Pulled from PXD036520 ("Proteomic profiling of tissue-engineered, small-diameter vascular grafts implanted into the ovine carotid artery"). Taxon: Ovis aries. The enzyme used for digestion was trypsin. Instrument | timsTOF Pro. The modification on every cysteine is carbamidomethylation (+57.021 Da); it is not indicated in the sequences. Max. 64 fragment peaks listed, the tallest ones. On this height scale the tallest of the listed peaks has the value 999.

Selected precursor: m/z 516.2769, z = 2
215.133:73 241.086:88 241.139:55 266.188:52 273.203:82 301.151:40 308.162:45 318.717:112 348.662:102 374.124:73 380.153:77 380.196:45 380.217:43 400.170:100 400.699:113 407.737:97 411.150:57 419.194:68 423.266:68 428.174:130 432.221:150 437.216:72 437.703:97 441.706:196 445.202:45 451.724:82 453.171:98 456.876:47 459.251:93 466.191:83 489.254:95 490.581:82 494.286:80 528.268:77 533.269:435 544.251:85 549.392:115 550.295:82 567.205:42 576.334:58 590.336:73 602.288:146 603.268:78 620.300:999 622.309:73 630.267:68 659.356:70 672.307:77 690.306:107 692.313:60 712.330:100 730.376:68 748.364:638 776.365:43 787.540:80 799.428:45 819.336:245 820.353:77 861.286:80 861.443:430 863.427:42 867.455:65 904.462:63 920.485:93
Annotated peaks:
620.300: y5
748.364: y6
533.269: y4
861.443: y7
432.221: y3
602.288: y5-H2O
603.268: y5-NH3
266.188: b3-H2O
Candidates, best first:
  AVLQSTEQR, 99%
Calculated mass: 1030.5407 Da | Mass error: -1.4 ppm | Matched intensity: 39% | Bonds covered: 5 of 8 | Protein: Uncharacterized protein (LRRFIP1, A0AC11APP3) | Protein's organism: Ovis aries | Neutral mass: 1030.539 Da | Residues the ladder does not order: A1-V2, E7-R9